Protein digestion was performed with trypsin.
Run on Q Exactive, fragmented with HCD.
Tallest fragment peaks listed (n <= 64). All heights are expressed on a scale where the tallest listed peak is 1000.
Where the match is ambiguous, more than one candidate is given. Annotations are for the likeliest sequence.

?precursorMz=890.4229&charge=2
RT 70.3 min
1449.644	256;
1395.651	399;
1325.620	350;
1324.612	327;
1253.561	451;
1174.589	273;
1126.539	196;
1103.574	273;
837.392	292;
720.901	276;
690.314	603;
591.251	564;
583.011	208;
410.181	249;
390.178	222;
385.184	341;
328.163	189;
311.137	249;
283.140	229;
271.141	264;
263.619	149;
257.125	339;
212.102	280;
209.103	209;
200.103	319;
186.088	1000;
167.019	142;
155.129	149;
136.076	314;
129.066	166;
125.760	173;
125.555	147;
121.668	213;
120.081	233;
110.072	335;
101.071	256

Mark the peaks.
- 101.071: Q immonium
- 110.072: H immonium
- 120.081: F immonium
- 129.066: int AG
- 136.076: Y immonium
- 186.088: b2
- 200.103: int QA
- 209.103: int HA
- 257.125: b3
- 271.141: int AGAA
- 328.163: int QAGA
- 385.184: b5
- 390.178: y3
- 410.181: int SNHA
- 591.251: y5
- 690.314: y6
- 837.392: y7
- 1253.561: y11
- 1324.612: y12
- 1325.620: y12 isotope
- 1395.651: y13
- 1449.644: y14-NH3

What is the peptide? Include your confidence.
GQAGAAASESLFVSNHAY
Confidence in the match: 0.99
Other possibilities: none

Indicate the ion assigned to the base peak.
m/z 186.088 is labelled b2, which refers to the first 2 residues (GQ), charge 1+.

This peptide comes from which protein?
Fructose-bisphosphate aldolase A (ALDOA, P04075), residues 347 to 364.

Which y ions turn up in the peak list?
y3, y5, y6, y7, y11, y12 and y13.